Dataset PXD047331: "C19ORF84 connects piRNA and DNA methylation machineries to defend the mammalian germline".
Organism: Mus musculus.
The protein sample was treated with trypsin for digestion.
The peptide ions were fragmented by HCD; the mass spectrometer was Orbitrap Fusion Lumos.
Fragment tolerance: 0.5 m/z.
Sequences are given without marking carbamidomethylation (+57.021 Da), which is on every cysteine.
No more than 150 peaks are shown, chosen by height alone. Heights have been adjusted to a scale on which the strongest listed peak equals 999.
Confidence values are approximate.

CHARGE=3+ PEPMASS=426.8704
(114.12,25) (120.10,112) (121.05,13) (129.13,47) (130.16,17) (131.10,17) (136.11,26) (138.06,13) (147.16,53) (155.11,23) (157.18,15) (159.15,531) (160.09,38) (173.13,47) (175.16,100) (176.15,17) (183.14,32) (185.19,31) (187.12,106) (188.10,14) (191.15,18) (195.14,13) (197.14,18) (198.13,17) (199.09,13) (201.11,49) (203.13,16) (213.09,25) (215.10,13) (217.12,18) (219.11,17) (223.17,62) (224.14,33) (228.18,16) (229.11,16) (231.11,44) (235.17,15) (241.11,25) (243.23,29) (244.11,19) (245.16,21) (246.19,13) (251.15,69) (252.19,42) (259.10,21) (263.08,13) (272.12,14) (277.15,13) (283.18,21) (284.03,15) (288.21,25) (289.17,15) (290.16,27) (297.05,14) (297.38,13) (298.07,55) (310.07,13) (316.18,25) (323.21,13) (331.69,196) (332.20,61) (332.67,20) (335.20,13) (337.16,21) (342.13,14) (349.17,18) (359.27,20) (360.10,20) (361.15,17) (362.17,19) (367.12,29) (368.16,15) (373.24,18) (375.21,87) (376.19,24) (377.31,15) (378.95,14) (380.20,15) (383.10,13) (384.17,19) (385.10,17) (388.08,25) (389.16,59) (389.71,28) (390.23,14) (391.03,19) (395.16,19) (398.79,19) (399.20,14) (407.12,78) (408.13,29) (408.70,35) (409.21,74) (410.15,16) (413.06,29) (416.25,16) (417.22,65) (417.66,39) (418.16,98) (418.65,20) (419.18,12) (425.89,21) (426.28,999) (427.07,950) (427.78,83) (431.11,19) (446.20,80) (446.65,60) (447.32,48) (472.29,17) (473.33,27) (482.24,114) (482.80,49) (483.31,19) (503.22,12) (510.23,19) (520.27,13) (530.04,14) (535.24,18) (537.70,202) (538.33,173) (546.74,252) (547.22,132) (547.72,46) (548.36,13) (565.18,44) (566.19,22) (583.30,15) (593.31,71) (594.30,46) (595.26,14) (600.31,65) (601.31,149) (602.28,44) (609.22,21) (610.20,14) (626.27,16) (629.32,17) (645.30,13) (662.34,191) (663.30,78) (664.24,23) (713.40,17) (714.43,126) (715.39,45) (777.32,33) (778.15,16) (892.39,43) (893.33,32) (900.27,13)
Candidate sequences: {"SVEADDPFKDR": "99%"}
Theoretical neutral mass: 1277.5888 Da | Precursor mass error: +0.4 ppm | Explained intensity: 27% | Order not shown by the fragments: S1-V2
Annotated peaks:
159.15 → a2
546.74 → y9^2
331.69 → y5^2
662.34 → y5
714.43 → b7
482.24 → y8^2
120.10 → imm(F)
187.12 → b2
175.16 → y1
418.16 → y3
663.30 → y5+i
446.65 → y7^2
389.16 → y6^2
715.39 → b7+i
565.18 → y4
892.39 → y7
290.16 → y2
288.21 → a3
316.18 → b3